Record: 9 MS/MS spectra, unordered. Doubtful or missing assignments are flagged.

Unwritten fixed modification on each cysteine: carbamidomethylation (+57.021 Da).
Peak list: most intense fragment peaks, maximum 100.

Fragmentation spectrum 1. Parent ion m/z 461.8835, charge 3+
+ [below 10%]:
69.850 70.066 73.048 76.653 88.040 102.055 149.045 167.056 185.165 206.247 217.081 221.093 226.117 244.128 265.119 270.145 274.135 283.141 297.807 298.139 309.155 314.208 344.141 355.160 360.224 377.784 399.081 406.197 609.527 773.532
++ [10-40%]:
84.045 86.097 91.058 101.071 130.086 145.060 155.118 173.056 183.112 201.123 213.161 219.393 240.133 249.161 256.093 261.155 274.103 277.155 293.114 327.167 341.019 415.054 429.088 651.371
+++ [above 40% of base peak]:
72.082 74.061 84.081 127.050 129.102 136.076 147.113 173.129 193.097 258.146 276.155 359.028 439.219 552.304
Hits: no peptide assigned

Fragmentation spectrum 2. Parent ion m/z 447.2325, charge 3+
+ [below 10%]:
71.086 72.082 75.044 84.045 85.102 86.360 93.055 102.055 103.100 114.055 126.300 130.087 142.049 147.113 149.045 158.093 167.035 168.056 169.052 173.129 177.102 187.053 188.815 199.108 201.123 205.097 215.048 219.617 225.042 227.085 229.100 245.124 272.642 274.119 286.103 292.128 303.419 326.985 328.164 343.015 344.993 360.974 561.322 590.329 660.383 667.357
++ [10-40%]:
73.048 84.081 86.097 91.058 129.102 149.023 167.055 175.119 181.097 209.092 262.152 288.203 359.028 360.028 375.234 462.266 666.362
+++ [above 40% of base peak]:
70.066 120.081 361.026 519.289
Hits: unassigned

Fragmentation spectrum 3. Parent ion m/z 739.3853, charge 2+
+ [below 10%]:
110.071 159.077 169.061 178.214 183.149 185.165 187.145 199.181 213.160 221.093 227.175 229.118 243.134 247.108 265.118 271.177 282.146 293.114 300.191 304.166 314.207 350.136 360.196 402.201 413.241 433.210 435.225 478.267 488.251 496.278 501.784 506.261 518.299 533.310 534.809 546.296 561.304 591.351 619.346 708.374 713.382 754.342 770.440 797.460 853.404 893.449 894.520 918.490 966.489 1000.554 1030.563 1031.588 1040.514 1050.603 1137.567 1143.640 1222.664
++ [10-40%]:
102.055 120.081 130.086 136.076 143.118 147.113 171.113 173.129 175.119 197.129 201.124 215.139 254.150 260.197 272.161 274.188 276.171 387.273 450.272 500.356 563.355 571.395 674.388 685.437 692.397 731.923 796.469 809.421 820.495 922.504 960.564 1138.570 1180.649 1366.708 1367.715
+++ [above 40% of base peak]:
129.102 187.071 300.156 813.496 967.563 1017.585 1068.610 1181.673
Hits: none found

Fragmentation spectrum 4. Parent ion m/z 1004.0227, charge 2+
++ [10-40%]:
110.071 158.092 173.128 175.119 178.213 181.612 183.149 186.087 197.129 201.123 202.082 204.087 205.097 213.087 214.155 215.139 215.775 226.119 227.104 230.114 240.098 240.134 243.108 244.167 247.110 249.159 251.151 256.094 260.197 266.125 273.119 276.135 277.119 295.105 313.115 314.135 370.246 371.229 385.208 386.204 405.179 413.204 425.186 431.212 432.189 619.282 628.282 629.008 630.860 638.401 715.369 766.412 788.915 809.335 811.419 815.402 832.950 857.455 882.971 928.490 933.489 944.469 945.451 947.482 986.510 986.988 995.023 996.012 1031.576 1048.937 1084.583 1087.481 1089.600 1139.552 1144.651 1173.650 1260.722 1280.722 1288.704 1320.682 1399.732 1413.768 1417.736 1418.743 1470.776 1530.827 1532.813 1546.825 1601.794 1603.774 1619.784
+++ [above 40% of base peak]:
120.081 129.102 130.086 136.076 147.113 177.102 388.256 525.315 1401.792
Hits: unassigned

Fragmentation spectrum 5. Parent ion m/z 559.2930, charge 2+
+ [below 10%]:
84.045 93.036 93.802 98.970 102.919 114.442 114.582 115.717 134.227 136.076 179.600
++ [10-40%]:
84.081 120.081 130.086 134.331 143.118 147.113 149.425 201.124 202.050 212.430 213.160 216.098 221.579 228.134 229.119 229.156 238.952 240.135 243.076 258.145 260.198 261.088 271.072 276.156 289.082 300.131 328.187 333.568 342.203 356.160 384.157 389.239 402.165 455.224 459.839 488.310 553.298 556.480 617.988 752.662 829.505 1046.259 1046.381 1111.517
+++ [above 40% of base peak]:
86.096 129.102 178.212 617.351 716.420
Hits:
#1 KY(+79.97)KEVEIK via the M+1 peak (very strong)
Fragment annotation: imm(E-H2O) 84.045, imm(K-NH3) 84.081, imm(L/I) 86.096, y1-H2O 129.102, y1-NH3 130.086, imm(Y) 136.076, y1 147.113, y2 260.198, internal VEI 342.203, b5-NH3^2 356.160, y3 389.239, y4 488.310, y5 617.351

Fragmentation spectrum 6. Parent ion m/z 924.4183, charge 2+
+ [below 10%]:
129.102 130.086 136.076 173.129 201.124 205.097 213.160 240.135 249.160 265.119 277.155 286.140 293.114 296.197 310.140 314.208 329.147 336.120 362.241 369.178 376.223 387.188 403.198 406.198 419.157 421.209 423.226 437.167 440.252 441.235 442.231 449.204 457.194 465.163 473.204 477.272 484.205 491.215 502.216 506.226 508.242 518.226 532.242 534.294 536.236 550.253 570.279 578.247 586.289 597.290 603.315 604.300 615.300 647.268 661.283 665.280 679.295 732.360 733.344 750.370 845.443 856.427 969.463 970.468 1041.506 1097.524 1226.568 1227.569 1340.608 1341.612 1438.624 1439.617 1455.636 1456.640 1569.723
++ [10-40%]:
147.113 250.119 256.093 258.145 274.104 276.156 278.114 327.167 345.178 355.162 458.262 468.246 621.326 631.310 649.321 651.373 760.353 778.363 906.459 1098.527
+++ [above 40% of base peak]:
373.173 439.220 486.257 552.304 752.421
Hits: unidentified

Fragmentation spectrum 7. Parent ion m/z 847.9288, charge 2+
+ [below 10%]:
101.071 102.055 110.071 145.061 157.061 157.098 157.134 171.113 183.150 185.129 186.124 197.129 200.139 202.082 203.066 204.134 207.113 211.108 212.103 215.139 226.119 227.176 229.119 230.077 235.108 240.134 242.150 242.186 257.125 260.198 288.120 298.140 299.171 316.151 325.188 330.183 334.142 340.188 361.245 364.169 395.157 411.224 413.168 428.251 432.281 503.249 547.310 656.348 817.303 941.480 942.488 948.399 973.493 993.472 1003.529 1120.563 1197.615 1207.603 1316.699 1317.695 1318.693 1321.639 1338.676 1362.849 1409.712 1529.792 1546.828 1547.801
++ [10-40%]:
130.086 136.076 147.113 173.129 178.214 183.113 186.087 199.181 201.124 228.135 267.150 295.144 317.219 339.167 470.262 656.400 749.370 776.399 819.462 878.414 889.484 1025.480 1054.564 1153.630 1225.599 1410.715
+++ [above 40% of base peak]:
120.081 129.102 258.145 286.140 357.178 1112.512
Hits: no confident match

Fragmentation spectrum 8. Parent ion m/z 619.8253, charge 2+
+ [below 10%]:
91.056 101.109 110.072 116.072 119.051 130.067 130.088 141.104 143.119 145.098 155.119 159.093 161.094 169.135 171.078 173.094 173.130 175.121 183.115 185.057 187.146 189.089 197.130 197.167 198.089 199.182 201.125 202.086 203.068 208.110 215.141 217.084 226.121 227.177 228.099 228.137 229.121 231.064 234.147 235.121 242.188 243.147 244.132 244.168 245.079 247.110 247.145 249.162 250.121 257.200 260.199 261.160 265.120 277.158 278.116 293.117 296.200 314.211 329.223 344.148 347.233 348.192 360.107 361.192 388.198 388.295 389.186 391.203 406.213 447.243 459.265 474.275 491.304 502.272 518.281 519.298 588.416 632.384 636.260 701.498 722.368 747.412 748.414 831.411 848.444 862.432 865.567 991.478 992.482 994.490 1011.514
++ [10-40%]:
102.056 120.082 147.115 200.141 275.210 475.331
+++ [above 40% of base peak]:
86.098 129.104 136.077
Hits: not identified

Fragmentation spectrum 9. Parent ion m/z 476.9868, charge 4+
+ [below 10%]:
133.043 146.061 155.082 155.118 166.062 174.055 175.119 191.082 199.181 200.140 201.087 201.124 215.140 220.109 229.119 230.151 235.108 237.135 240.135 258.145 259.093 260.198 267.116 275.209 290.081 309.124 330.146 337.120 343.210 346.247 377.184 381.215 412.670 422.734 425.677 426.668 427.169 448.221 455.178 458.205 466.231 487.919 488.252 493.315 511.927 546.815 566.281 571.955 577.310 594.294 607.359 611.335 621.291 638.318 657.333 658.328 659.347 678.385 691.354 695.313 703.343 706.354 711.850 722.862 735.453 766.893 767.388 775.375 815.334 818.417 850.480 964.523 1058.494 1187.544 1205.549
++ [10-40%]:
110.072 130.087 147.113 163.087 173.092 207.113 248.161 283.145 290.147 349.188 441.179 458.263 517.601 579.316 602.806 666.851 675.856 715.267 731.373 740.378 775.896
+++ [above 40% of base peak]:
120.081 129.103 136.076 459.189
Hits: no reliable match

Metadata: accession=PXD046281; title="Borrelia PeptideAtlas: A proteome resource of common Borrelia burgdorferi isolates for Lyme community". The sample analysed here came from Borreliella burgdorferi.